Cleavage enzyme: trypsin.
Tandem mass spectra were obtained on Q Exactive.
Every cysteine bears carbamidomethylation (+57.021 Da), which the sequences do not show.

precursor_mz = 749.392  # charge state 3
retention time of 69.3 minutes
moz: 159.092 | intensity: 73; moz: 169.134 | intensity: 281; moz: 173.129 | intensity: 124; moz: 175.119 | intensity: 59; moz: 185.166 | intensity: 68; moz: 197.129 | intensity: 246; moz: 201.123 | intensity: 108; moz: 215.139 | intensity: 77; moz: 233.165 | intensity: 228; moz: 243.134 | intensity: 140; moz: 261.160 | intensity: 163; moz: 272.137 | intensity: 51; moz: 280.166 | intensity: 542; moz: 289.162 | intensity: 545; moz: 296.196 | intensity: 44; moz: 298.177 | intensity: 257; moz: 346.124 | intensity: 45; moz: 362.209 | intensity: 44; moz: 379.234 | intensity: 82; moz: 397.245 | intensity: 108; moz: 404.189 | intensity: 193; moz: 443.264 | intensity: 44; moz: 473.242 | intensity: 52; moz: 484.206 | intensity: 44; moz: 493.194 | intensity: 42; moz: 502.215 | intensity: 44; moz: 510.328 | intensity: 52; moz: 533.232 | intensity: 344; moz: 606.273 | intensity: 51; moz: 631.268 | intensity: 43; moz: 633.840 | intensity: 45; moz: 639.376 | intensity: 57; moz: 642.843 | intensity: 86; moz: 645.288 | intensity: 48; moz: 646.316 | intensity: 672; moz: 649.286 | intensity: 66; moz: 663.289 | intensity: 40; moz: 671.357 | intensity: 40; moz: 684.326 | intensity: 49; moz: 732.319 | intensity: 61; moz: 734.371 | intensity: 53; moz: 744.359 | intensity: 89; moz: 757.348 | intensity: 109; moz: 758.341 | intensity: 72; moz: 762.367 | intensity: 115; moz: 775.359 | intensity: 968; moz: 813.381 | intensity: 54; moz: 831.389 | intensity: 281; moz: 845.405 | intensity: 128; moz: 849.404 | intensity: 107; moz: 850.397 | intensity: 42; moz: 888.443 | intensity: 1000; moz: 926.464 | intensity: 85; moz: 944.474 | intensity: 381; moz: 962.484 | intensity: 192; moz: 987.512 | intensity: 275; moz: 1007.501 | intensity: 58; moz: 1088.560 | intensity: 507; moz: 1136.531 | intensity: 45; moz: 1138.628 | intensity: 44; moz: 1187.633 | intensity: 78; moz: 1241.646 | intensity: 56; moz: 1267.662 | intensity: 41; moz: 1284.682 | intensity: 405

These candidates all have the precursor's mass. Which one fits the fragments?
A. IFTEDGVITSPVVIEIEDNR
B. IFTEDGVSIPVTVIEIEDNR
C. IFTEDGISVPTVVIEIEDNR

The answer is IFTEDGVSIPVTVIEIEDNR, option B. The matched b and y ions number 13 for A, 18 for B and 16 for C.

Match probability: 0.99
Ion assignments:
mz,ion
175.119,y1
289.162,y2
404.189,y3
533.232,y4
646.316,y5
775.359,y6
888.443,y7
987.512,y8
1088.560,y9
1187.633,y10
1284.682,y11
642.843,y11++
261.160,b2
362.209,b3
606.273,b5
762.367,b7
849.404,b8
962.484,b9
272.137,y2-NH3
757.348,y6-H2O
1267.662,y11-NH3
633.840,y11-H2O++
473.242,b4-H2O
645.288,b6-H2O
744.359,b7-H2O
831.389,b8-H2O
944.474,b9-H2O
1241.646,b12-H2O
233.165,a2
734.371,a7
169.134,internal PV-CO
173.129,internal SI-CO
197.129,internal PV
201.123,internal SI
215.139,internal IE-CO
243.134,internal IE
280.166,internal SIP-H2O
298.177,internal SIP
346.124,internal TED
397.245,internal VSIP
493.194,internal FTED
510.328,internal PVTVI
639.376,internal PVTVIE
758.341,y6-H2O M+1
850.397,b8 M+1